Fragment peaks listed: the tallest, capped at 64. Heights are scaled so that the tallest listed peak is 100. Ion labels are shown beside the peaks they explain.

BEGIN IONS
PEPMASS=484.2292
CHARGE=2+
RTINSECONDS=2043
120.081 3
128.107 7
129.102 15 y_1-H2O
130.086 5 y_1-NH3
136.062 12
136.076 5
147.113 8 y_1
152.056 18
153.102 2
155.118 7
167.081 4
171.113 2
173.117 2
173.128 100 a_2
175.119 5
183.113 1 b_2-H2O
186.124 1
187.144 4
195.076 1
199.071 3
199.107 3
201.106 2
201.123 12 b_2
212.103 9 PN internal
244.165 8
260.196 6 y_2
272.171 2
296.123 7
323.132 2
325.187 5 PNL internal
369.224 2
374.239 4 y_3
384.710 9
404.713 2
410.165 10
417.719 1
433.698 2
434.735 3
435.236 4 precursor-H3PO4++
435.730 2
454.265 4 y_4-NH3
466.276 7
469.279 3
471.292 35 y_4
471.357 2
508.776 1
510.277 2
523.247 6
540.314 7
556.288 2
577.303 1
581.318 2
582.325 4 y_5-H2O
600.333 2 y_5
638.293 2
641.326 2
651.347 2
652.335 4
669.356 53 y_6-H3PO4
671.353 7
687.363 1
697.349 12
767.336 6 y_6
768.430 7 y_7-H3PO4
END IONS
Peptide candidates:
1) TVS[Phospho]EPNLK, probability 99%
Calculated mass: 966.4423 Da
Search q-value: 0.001
From protein: Histone deacetylase 7 (HDAC7, Q8WUI4)
Location: 153-160
Protein's organism: Homo sapiens
Residues whose order the peaks leave open: T1-V2

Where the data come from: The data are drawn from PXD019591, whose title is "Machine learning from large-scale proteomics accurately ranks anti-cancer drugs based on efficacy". Species sampled: Homo sapiens. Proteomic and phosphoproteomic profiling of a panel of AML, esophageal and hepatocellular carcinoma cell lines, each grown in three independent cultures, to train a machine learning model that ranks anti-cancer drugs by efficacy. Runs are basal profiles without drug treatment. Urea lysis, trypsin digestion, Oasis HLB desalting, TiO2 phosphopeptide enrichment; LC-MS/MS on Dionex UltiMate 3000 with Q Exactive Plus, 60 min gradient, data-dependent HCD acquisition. Experimental condition: material: cancer cell line. Cleaved with trypsin. Instrument: Q Exactive Plus, HCD.